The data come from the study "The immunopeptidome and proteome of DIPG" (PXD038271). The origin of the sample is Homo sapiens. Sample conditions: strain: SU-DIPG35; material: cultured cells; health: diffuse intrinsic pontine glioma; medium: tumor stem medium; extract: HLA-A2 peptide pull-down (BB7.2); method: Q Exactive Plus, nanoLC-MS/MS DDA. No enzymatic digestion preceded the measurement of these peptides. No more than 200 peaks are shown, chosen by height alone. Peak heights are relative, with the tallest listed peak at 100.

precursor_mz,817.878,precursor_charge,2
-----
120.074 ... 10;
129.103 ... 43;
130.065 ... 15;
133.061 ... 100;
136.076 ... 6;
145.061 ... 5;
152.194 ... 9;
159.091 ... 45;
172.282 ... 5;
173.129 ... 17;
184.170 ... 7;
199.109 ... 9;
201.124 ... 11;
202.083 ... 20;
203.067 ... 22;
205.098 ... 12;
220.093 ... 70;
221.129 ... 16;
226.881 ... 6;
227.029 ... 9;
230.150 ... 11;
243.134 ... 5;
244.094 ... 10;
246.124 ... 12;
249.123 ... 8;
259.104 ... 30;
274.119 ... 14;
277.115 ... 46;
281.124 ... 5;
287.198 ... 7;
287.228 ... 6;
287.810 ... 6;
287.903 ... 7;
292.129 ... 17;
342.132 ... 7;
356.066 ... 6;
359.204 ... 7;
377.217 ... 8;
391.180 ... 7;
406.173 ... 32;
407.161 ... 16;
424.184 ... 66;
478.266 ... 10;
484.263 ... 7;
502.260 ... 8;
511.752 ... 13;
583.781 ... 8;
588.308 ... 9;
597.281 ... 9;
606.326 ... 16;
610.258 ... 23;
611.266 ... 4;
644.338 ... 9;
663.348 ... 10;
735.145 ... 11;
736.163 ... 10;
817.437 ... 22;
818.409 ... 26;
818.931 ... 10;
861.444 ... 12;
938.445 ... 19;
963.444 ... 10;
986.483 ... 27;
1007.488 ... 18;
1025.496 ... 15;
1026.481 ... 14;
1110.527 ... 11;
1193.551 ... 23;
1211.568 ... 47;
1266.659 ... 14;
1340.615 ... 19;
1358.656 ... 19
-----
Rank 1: FTKTQGSSTSWFGSN
ID confidence: firm
Close rivals: -
Elemental formula: C72H103N19O25
Calculated mass: 1633.7372 Da
Bonds covered: 10 of 14
Protein: Rho GTPase-activating protein 12 (ARHGAP12, Q8IWW6)
Taxon: Homo sapiens
Observed mass: 1633.741 Da
Residues whose order the peaks leave open: F1-T2, S7-S10
Interpreted peaks: y1 at 133.06, int(GS) at 145.06, imm. W at 159.09, y2-H2O at 202.08, y2-NH3 at 203.07, int(FG) at 205.10, y2 at 220.09, a2 at 221.13, int(TK) at 230.15, int(SW-CO) at 246.12, b2 at 249.12, y3-H2O at 259.10, int(SW) at 274.12, y3 at 277.12, int(FGS) at 292.13, b3-H2O at 359.20, b3 at 377.22, int(WFG) at 391.18, y4-H2O at 406.17, y4-NH3 at 407.16, y4 at 424.18, b4 at 478.27, b5-H2O at 588.31, b11-H2O++ at 597.28, b5 at 606.33, y5 at 610.26, y5 13C at 611.27, b6 at 663.35, b10-H2O at 1007.49, b10 at 1025.50, b11-H2O at 1193.55, b11 at 1211.57, b12-H2O at 1340.62